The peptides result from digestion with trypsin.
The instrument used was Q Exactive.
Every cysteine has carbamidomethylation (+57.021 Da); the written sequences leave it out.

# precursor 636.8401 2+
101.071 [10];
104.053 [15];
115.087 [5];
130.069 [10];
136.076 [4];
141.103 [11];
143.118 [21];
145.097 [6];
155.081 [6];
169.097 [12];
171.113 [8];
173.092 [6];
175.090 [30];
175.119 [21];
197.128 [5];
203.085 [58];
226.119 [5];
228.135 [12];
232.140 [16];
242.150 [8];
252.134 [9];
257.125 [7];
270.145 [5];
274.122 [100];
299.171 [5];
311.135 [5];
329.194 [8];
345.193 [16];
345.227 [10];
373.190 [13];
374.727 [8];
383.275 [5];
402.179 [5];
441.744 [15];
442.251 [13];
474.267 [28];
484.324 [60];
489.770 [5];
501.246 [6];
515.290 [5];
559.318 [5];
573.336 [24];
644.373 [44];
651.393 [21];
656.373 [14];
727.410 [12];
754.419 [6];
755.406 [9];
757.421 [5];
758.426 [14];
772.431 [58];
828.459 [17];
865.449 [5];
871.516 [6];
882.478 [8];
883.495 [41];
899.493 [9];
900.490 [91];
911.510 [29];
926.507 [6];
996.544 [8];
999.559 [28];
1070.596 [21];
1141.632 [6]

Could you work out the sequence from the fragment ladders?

The precursor at m/z 636.8401, charge 2+, has a neutral mass of 1271.666 Da.

y ions in order from the C-terminus, measured from water plus a proton (19.018):
y1 175.119: +156.101 = R
y2 232.140: +57.021 = G
y3 345.227: +113.087 = L/I
y4 474.267: +129.040 = E
y5 573.336: +99.069 = V
y6 644.373: +71.037 = A
y7 772.431: +128.058 = Q
y8 900.490: +128.059 = Q
y9 999.559: +99.069 = V
y10 1070.596: +71.037 = A
y11 1141.632: +71.036 = A
MH+ - last y ion: 131.04 = M

From the N-terminus, the b series, with one proton (1.007) as its origin:
b2 203.085: +202.078 = possibly A + M, or D + S, or T + T
b3 274.122: +71.037 = A
b4 373.190: +99.068 = V
b5 501.246: +128.056 = Q

For the matched peptide, MAAVQQAVELGR, the calculated mass is 1271.666 Da. Caveat: nothing in these steps tells L from I.

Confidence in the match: 99%
Assigned peaks: {"y1": 175.12, "y2": 232.14, "y3": 345.23, "y4": 474.27, "y5": 573.34, "y6": 644.37, "y7": 772.43, "y8": 900.49, "y9": 999.56, "y10": 1070.60, "y11": 1141.63, "b2": 203.09, "b3": 274.12, "b4": 373.19, "b5": 501.25, "y7-H2O": 754.42, "y7-NH3": 755.41, "y8-H2O": 882.48, "y8-H2O++": 441.74, "a2": 175.09, "a4": 345.19, "int AV-CO": 143.12, "int AV": 171.11, "int VQ": 228.14, "int AAV": 242.15, "int QQ": 257.13, "int AVQ": 299.17, "immonium Q": 101.07, "immonium M": 104.05}
Probably mixed in: LIRPGGGPYPATAGDPVLR [z=3] - b3 383.28, y4 484.32, b7 651.39, y6 656.37, y7 727.41, y8 828.46, y9 899.49, b9 911.51, y10 996.54